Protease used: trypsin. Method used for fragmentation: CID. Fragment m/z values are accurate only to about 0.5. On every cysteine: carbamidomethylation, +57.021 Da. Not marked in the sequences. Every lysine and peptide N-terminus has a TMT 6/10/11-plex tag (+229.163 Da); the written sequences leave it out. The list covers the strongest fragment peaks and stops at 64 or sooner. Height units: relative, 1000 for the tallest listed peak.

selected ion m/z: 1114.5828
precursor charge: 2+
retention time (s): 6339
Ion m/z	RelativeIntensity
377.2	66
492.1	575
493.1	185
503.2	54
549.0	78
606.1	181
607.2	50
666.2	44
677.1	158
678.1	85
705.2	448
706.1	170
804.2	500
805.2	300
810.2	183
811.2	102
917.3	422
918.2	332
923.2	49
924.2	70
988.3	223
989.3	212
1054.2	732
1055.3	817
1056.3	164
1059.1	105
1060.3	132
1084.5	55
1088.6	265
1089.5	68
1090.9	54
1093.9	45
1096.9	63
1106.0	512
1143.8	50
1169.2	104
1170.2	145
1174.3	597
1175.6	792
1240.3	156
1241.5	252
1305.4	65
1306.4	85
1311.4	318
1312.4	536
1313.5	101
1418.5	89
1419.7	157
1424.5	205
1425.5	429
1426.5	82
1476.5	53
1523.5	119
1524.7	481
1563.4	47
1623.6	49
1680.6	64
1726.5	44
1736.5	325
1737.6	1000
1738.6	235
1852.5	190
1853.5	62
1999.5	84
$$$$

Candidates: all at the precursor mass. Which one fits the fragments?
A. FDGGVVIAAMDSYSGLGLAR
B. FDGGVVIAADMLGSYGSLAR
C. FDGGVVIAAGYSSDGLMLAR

B: FDGGVVIAADMLGSYGSLAR.

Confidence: confident, 99%
Assigned peaks: 377.2 -> b_1, 492.1 -> b_2, 493.1 -> b_2+i, 503.2 -> y_5, 549.0 -> b_3, 606.1 -> b_4, 607.2 -> b_4+i, 666.2 -> y_6, 677.1 -> a_5, 705.2 -> b_5, 706.1 -> b_5+i, 804.2 -> b_6, 805.2 -> b_6+i, 810.2 -> y_8, 811.2 -> y_8+i, 917.3 -> b_7, 923.2 -> y_9, 988.3 -> b_8, 1054.2 -> y_10, 1169.2 -> y_11, 1174.3 -> b_10, 1240.3 -> y_12, 1305.4 -> b_11, 1311.4 -> y_13, 1418.5 -> b_12, 1424.5 -> y_14, 1523.5 -> y_15, 1736.5 -> y_18